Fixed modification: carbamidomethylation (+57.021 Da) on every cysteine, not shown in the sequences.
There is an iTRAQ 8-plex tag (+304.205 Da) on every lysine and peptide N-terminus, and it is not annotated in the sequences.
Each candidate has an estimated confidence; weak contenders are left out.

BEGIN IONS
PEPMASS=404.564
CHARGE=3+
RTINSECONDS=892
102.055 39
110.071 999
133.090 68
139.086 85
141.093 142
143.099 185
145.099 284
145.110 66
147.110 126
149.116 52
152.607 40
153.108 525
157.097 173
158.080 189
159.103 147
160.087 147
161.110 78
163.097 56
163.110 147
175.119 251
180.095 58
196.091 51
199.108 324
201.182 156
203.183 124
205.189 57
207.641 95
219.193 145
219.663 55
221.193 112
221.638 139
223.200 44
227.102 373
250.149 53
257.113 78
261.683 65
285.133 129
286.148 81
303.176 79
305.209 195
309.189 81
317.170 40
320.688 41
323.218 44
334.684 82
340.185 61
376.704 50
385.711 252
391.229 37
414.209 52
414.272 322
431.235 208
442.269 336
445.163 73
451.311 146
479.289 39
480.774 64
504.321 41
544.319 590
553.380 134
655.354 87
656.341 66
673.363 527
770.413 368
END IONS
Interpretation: HPEIQQR
Certainty: confident, 99%
Monoisotopic mass: 1210.6725 Da
Matched intensity: 53%
Cleavages seen: 6 of 6
Marked peaks: {"102.055": "E immonium", "110.071": "H immonium", "175.119": "y1+", "199.108": "int. PE-CO", "221.638": "b1++", "227.102": "int. PE", "286.148": "y2-NH3+", "303.176": "y2+", "334.684": "b3++", "340.185": "int. PEI", "376.704": "y6-H2O++", "385.711": "y6++", "391.229": "b4++", "414.209": "y3-NH3+", "414.272": "a1+", "431.235": "y3+", "442.269": "b1+", "544.319": "y4+", "655.354": "y5-H2O+", "656.341": "y5-NH3+", "673.363": "y5+", "770.413": "y6+"}

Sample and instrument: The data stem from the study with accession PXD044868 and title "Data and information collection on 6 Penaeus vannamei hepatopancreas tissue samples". Material from Penaeus vannamei was analysed. Shrimp (Penaeus vannamei) were injected with dsRNA against interferon regulatory factor (PvIRF) or control EGFP dsRNA, then infected with white spot syndrome virus 12 h later. Hepatopancreas was collected 12 h after infection, pooled into three subgroups per group, and profiled by iTRAQ quantitative proteomics. The sample: material: hepatopancreas; treatment: white spot syndrome virus infection; time: 12 h post infection. The protease here was trypsin. The measurements were made on Q Exactive HF.